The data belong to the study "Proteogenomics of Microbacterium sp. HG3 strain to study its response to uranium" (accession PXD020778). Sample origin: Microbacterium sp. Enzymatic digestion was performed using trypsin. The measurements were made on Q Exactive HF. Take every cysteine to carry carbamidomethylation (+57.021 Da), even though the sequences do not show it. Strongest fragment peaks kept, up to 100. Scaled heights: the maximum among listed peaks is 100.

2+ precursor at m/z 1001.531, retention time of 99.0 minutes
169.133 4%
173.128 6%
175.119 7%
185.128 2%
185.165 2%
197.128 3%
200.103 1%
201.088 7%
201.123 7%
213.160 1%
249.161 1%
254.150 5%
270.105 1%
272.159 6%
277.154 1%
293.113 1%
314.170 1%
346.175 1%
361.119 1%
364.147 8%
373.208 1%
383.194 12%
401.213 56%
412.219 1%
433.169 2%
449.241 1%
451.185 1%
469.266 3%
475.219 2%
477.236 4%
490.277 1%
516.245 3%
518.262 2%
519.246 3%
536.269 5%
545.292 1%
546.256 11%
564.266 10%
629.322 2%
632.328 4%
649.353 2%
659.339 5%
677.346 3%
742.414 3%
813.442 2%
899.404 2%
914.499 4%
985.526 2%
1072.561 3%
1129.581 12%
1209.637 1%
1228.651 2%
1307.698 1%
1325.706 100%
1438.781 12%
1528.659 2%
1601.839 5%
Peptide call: SLAEYLPVGSATAIIDPER
Reliability: 99%
Other possibilities: nothing close
Modified residues: none | Theoretical neutral mass: 2001.0419 Da | Bonds covered: 15 of 18 | Order not fixed by the main ion series: S1-L2, E4-Y5, P17-E18
Peak annotations: 175.119 (y1), 401.213 (y3), 516.245 (y4), 629.322 (y5), 742.414 (y6), 813.442 (y7), 914.499 (y8), 985.526 (y9), 1072.561 (y10), 1129.581 (y11), 1228.651 (y12), 1325.706 (y13), 1438.781 (y14), 201.123 (b2), 272.159 (b3), 564.266 (b5), 677.346 (b6), 1601.839 (b16), 1307.698 (y13-18), 254.150 (b3-18), 383.194 (b4-18), 546.256 (b5-18), 659.339 (b6-18), 173.128 (a2), 536.269 (a5), 649.353 (a6), 169.133 (int PV-28), 185.128 (int LA), 197.128 (int PV), 201.088 (int AE), 249.161 (int YL-28), 277.154 (int YL), 293.113 (int EY), 314.170 (int LAE), 364.147 (int AEY), 412.219 (int PVGSA), 477.236 (int LAEY)